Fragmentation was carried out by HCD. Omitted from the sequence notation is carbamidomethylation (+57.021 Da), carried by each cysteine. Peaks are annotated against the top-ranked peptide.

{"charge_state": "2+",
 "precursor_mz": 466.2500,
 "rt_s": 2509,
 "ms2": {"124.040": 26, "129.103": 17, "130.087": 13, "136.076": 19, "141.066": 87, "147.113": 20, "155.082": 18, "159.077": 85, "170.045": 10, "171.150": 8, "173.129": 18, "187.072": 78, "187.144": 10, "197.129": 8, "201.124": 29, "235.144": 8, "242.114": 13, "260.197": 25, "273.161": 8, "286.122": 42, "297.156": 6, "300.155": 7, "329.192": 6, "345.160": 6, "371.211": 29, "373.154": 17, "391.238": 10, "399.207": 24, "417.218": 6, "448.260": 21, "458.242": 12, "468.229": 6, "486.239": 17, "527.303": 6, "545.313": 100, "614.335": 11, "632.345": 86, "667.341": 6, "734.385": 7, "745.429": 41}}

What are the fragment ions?
y1-H2O at 129.103; y1-NH3 at 130.087; y1 at 147.113; internal PG at 155.082; a2 at 159.077; internal IS-CO at 173.129; b2 at 187.072; internal IS at 201.124; internal SPG at 242.114; y2 at 260.197; y5++ at 273.161; internal PGM at 286.122; b3 at 300.155; internal SPGM at 373.154; y3 at 391.238; internal PGMI at 399.207; y4 at 448.260; y5 at 545.313; y6-H2O at 614.335; y6 at 632.345; y7 at 745.429

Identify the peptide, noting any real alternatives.
GEISPGMIK, 99%

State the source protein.
Triosephosphate isomerase (TPI1, P60174), residues 77 to 85.

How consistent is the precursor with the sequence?
Compared with the calculated m/z (466.2495), the error amounts to +1.1 ppm.

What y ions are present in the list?
y1, y2, y3, y4, y5, y6 and y7.